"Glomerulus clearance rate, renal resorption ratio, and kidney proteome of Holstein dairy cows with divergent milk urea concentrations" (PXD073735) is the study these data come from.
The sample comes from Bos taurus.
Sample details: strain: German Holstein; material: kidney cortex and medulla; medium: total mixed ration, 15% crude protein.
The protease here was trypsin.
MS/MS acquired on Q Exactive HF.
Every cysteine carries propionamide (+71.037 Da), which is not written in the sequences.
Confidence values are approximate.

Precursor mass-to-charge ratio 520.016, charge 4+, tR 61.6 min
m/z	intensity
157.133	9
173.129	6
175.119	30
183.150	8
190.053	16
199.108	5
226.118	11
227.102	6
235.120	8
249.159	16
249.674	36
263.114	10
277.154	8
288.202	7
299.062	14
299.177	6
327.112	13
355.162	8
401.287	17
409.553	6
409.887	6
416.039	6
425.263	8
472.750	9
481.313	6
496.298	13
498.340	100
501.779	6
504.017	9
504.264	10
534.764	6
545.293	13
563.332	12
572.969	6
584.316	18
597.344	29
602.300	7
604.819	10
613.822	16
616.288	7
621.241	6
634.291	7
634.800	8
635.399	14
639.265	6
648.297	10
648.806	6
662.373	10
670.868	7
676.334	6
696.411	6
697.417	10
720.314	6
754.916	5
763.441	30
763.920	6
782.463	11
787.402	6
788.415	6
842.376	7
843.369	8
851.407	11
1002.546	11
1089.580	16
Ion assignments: y1 at 175.119 | y2 at 288.202 | y3 at 401.287 | y4 at 498.340 | y4++ at 249.674 | y5 at 635.399 | y6 at 782.463 | y8 at 1002.546 | y8++ at 501.779 | y9 at 1089.580 | y9++ at 545.293 | y10++ at 613.822 | y10+++ at 409.553 | y15+++ at 584.316 | b1 at 190.053 | b2 at 327.112 | b7 at 851.407 | b11++ at 648.297 | y4-NH3 at 481.313 | y10-H2O++ at 604.819 | b2-CH4SO at 263.114 | b5-H2O at 621.241 | b6-H2O at 720.314 | prec-CH4SO++++ at 504.017 | internal PQ at 226.118 | internal HP at 235.120 | y10+++ isotope at 409.887 | prec-CH4SO++++ isotope at 504.264
Suggested sequence: (+42.01)-M(+15.99)HPQSVLHSGYFHPLLR (99%)
Theoretical neutral mass: 2076.0364 Da
Share of listed intensity explained: 57%
Backbone bonds with an ion: 11 of 16
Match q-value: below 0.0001
Taxon: Bos taurus
Measured neutral mass: 2076.035 Da